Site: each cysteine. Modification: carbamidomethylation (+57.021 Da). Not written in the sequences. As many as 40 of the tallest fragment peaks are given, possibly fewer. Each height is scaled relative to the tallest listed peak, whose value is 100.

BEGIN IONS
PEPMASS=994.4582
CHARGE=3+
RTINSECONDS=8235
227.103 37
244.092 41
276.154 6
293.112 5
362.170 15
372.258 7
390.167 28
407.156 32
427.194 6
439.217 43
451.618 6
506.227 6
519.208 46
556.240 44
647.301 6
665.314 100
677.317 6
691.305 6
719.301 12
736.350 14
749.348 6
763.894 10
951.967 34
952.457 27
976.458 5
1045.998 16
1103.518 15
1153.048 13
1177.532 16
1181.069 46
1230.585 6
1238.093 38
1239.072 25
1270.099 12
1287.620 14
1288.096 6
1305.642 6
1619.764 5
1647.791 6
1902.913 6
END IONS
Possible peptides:
  DQYVNPNSQTTLGQEKPSEQEMSEIK via the M+1 peak (prob. 0.90)
Mods: none | Molecular formula: C124H198N34O49S | Calculated mass: 2979.3768 Da | Matched intensity: 29% | Cleavages seen: 8 of 25 | Source protein: Brefeldin A-inhibited guanine nucleotide-exchange protein 1 (ARFGEF1, Q9Y6D6) | Position in protein: 629-654 | Organism: Homo sapiens
Explained peaks:
mz,ion
1181.069,y21^2
244.092,b2
1238.093,y22^2
407.156,b3
1177.532,y10
1287.620,y23^2
736.350,y6
427.194,internal-PNSQ
1305.642,y11
506.227,b4
1619.764,y14

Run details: Species of origin: Homo sapiens. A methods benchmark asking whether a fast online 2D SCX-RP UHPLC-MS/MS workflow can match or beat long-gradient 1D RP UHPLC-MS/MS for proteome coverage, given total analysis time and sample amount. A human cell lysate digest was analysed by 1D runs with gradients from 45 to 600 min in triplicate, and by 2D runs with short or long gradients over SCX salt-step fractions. Experimental condition: material: cell lysate tryptic digest; method: 1D RP UHPLC-MS/MS, 480 min gradient. Enzyme used for proteolysis: trypsin. Ions fragmented via HCD.